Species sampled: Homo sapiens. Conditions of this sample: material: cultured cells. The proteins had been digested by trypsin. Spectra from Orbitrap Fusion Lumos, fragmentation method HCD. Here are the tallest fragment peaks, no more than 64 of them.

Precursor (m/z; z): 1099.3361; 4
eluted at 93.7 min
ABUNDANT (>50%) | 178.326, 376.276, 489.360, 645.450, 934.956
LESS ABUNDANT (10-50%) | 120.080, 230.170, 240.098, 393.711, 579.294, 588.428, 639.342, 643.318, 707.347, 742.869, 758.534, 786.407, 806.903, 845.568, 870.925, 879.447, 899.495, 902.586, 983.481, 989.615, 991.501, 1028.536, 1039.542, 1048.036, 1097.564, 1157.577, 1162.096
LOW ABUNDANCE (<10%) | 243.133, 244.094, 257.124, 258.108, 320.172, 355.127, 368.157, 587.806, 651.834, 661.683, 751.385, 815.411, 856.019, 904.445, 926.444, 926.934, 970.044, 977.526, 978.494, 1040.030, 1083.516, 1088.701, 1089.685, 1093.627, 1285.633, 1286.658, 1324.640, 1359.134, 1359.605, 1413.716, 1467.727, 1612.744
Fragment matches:
- imm. F, 120.080
- cleaved tag, 230.170
- internal-EQ-H2O, 240.098
- internal-IE, 243.133
- internal-QD, 244.094
- internal-QQ, 257.124
- internal-EQ, 258.108
- b4^2+, 320.172
- y1, 376.276
- b5^2+, 393.711
- y2, 489.360
- b8^2+, 579.294
- y3, 588.428
- b4, 639.342
- b9^2+, 643.318
- y4, 645.450
- b10^2+, 707.347
- b11^2+, 742.869
- y5, 758.534
- b5, 786.407
- b12^2+, 806.903
- y6, 845.568
- b13^2+, 870.925
- b6, 899.495
- y7, 902.586
- b14-NH3^2+, 926.444
- b14^2+, 934.956
- y8, 989.615
- b15^2+, 991.501
- b7, 1028.536
- b16-NH3^2+, 1039.542
- b16^2+, 1048.036
- y9, 1088.701
- b17^2+, 1097.564
- b8, 1157.577
- b18^2+, 1162.096
- b9, 1285.633
Putative peptide: (tmt)-ANSHFIEEQQAQQQLIVEQQDEQLELVSGSIGVLK(tmt)
Chance of being right: 0.99
PTMs: a TMT 6/10/11-plex tag on the N-terminus and a TMT 6/10/11-plex tag on K35; Monoisotopic mass: 4393.3171 Da; Error: -0.4 ppm; Explained intensity: 74%; Bonds covered: 24 of 34; Source protein: Syntaxin-6 (STX6, O43752); Position in protein: 150-184; Organism: Homo sapiens; Observed mass: 4393.315 Da; Stretches of unproven order: A1-H4, Q19-L26